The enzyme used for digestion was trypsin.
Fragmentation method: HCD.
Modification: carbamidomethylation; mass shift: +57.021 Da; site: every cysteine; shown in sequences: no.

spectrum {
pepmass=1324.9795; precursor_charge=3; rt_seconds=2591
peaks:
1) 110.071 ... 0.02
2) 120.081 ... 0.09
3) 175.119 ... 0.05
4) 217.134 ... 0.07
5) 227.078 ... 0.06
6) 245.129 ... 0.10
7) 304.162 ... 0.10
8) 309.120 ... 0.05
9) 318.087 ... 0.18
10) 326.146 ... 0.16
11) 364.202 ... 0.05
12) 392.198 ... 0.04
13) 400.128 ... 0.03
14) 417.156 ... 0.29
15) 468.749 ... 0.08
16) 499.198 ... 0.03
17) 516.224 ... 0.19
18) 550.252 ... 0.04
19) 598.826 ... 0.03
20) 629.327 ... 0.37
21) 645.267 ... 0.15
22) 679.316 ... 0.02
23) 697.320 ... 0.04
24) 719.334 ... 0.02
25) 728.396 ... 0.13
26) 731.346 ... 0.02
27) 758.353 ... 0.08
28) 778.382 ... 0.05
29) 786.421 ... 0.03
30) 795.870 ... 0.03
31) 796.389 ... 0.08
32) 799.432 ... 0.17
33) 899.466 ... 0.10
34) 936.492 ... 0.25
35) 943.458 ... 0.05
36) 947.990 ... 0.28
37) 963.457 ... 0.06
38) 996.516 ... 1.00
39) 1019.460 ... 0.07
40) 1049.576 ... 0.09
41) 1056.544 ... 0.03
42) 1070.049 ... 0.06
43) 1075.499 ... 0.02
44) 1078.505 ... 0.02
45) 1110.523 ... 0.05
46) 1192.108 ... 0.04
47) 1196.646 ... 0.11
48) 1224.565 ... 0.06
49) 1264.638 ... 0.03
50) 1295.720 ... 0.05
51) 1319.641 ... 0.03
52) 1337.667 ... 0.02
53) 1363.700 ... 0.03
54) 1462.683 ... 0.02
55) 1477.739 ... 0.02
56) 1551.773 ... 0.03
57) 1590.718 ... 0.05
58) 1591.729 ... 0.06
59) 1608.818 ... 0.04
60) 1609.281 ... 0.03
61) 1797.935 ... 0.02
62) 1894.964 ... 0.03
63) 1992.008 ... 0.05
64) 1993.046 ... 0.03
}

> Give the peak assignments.
175.119 = y1 +R | 304.162 = y2 +E | 629.327 = y5 +PVE | 728.396 = y6 +V | 799.432 = y7 +A | 936.492 = y8 +H | 468.749 = y8^2 | 1049.576 = y9 +I | 1196.646 = y10 +F | 598.826 = y10^2 | 1295.720 = y11 +V | 786.421 = y13^2 +EF | 1797.935 = y15 +PE | 899.466 = y15^2 | 1894.964 = y16 +P | 947.990 = y16^2 | 1992.008 = y17 +P | 996.516 = y17^2 | 1070.049 = y18^2 +F | 1192.108 = y20^2 +PF | 1477.739 = y25^2 | 318.087 = b2 +(+43.01)-NC | 417.156 = b3 +V | 516.224 = b4 +V | 645.267 = b5 +E | 758.353 = b6 +L | 1019.460 = b8 +NF | 731.346 = b12^2 | 1590.718 = b13 +E | 795.870 = b13^2 | 1462.683 = b24^2 | 400.128 = b3-NH3 | 499.198 = b4-NH3 | 217.134 = internal PF-CO | 245.129 = internal PF | 392.198 = internal PFF | 550.252 = internal PPPEE | 697.320 = internal PPPEEF | 110.071 = imm H | 120.081 = imm F | 1591.729 = b13 13C

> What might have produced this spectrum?
(+43.01)-NCVVELNFGQKEEPFFPPPEEFVFIHAVPVEER
How sure: high

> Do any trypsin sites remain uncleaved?
1 in total, after K11.

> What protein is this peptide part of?
Heterogeneous nuclear ribonucleoprotein U-like protein 2 (HNRNPUL2, Q1KMD3), residues 407 to 439.

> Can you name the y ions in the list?
y1, y2, y5, y6, y7, y8, y9, y10, y11, y13, y15, y16, y17, y18, y20 and y25.